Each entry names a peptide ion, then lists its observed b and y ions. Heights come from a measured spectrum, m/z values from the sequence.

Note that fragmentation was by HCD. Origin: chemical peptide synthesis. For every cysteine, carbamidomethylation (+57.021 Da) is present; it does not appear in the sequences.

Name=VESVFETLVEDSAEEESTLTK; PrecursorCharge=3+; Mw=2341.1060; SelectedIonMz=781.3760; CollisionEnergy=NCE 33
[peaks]
147.11 0.53 <y1>
229.12 0.87 <b2>
248.16 0.38 <y2>
316.15 0.27 <b3>
361.24 0.32 <y3>
415.22 0.11 <b4>
462.29 0.36 <y4>
549.32 0.55 <y5>
562.29 0.09 <b5>
678.37 0.60 <y6>
807.41 0.85 <y7>
905.46 0.25 <b8>
936.45 1.00 <y8>
1007.49 0.67 <y9>
1094.52 0.48 <y10>
1209.55 0.57 <y11>
1338.59 0.56 <y12>
1437.66 0.21 <y13>

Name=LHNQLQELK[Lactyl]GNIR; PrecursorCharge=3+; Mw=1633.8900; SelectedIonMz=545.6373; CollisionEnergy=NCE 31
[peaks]
175.12 0.32 <y1>
247.13 0.01 <b4^2>
251.15 0.17 <b2>
288.20 0.06 <y2>
303.67 0.06 <b5^2>
330.20 0.07 <y5^2>
365.19 0.06 <b3>
367.70 0.07 <b6^2>
386.74 0.07 <y6^2>
402.25 0.26 <y3>
432.22 0.04 <b7^2>
459.27 1.00 <y4>
488.76 0.01 <b8^2>
493.25 0.32 <b4>
515.29 0.02 <y8^2>
606.34 0.17 <b5>
659.38 0.76 <y5>
674.35 0.01 <b11^2>
734.39 0.14 <b6>
772.47 0.23 <y6>
863.44 0.20 <b7>
901.51 0.24 <y7>
976.52 0.10 <b8>
1029.57 0.03 <y8>

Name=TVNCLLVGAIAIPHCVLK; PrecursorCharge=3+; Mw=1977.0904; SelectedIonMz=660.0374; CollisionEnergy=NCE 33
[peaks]
147.11 0.09 <y1>
201.12 0.19 <b2>
260.20 0.03 <y2>
315.17 0.07 <b3>
328.68 0.04 <y5^2>
377.21 0.12 <y6^2>
475.20 0.04 <b4>
519.30 0.11 <y4>
589.84 0.03 <y11^2>
656.35 0.06 <y5>
701.37 0.04 <b6>
753.41 1.00 <y6>
857.45 0.06 <b8>
866.49 0.12 <y7>
928.49 0.08 <b9>
937.53 0.27 <y8>
1050.61 0.14 <y9>
1121.65 0.05 <y10>
1178.67 0.31 <y11>
1277.74 0.14 <y12>

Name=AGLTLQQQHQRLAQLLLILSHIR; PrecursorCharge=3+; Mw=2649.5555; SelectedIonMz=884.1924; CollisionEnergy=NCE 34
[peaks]
129.07 0.11 <b2>
175.12 1.00 <y1>
242.15 0.11 <b3>
343.20 0.46 <b4>
512.29 0.24 <y4>
625.38 0.13 <y5>

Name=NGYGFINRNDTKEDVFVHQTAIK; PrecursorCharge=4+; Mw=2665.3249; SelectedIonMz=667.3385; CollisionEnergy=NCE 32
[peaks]
147.11 1.00 <y1>
172.07 0.35 <b2>
260.20 0.28 <y2>
331.23 0.06 <y3>
335.14 0.18 <b3>
349.20 0.15 <y6^2>
392.16 0.04 <b4>
432.28 0.04 <y4>
461.73 0.03 <b8^2>
472.26 0.11 <y12^3>
472.27 0.11 <y8^2>
505.94 0.08 <y13^3>
518.75 0.01 <b9^2>
521.81 0.02 <y9^2>
560.34 0.06 <y5>
575.27 0.05 <b15^3>
576.27 0.07 <b10^2>
579.32 0.02 <y10^2>
582.30 0.06 <y15^3>
634.33 0.01 <y16^3>
672.35 0.07 <y17^3>
697.40 0.28 <y6>
710.04 0.02 <y18^3>
758.41 0.02 <y13^2>
759.07 0.04 <y19^3>
778.07 0.40 <y20^3>
796.47 0.04 <y7>
832.43 0.17 <y21^3>
851.43 0.03 <y22^3>
872.95 0.05 <y15^2>
922.45 0.02 <b8>
943.54 0.06 <y8>
1008.02 0.04 <y17^2>
1036.50 0.07 <b9>
1042.60 0.09 <y9>
1064.56 0.03 <y18^2>
1151.52 0.05 <b10>
1157.63 0.15 <y10>
1166.61 0.05 <y20^2>
1286.67 0.04 <y11>

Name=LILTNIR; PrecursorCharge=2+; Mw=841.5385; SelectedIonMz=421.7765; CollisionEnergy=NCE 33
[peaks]
175.12 0.12 <y1>
227.18 0.16 <b2>
288.20 0.03 <y2>
402.25 0.05 <y3>
503.29 0.32 <y4>
555.35 0.01 <b5>
616.38 1.00 <y5>
729.46 0.36 <y6>

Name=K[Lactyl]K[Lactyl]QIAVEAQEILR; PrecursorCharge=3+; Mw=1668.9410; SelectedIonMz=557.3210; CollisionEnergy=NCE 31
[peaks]
175.12 0.75 <y1>
201.12 0.26 <b2^2>
201.15 0.01 <y3^2>
265.15 0.06 <b3^2>
288.20 0.43 <y2>
321.69 0.11 <b4^2>
329.70 0.02 <y5^2>
357.21 0.34 <b5^2>
365.22 0.03 <y6^2>
406.75 0.12 <b6^2>
471.27 0.16 <b7^2>
479.27 0.03 <y8^2>
506.79 0.02 <b8^2>
529.30 0.59 <b3>
530.33 0.97 <y4>
635.34 0.03 <b10^2>
642.38 0.92 <b4>
658.39 0.77 <y5>
691.88 0.01 <b11^2>
713.42 1.00 <b5>
729.43 0.88 <y6>
735.42 0.01 <y12^2>
812.49 0.40 <b6>
858.47 0.85 <y7>
941.53 0.10 <b7>
957.54 0.23 <y8>
1012.57 0.03 <b8>
1028.57 0.01 <y9>
1140.63 0.01 <b9>
1141.66 0.01 <y10>
1269.67 0.01 <b10>

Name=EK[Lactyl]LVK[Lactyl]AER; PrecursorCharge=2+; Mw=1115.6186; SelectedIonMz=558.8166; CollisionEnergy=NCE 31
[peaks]
175.12 0.32 <y1>
288.16 0.02 <y4^2>
304.16 0.12 <y2>
330.17 0.24 <b2>
337.70 0.04 <y5^2>
371.72 0.01 <b5^2>
375.20 0.38 <y3>
394.24 0.03 <y6^2>
443.25 0.17 <b3>
494.30 0.04 <y7^2>
575.31 0.76 <y4>
674.38 0.65 <y5>
742.43 0.01 <b5>
787.47 1.00 <y6>
813.47 0.01 <b6>
987.58 0.02 <y7>

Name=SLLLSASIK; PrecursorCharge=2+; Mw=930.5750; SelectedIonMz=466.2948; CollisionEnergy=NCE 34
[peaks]
147.11 1.00 <y1>
201.12 0.09 <b2>
260.20 0.33 <y2>
314.21 0.25 <b3>
418.27 0.60 <y4>
427.29 0.04 <b4>
585.36 0.05 <b6>
672.39 0.15 <b7>
731.47 0.40 <y7>

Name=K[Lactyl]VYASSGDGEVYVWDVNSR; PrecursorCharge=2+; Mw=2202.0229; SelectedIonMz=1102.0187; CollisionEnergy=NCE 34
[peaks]
175.12 0.91 <y1>
300.19 1.00 <b2>
376.19 0.17 <y3>
463.26 0.78 <b3>
475.26 0.97 <y4>
534.29 0.14 <b4>
590.29 0.34 <y5>
776.37 0.81 <y6>
875.44 0.57 <y7>
1038.50 0.86 <y8>
1137.57 0.49 <y9>
1323.63 0.82 <y11>
1495.68 0.32 <y13>
1582.71 0.42 <y14>
1669.75 0.64 <y15>
1740.78 0.34 <y16>

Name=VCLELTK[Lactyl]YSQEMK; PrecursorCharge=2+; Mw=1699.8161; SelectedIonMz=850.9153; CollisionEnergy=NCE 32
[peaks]
147.11 0.74 <y1>
278.15 0.22 <y2>
407.20 0.07 <y3>
458.74 0.05 <b7^2>
502.23 0.20 <b4>
535.25 0.27 <y4>
543.76 0.04 <y8^2>
583.79 0.04 <b9^2>
622.29 0.45 <y5>
647.82 0.18 <b10^2>
721.37 0.15 <y11^2>
785.35 1.00 <y6>
916.48 0.07 <b7>
985.47 0.39 <y7>
1086.51 0.93 <y8>
1199.60 0.77 <y9>
1328.64 0.42 <y10>
1441.72 0.26 <y11>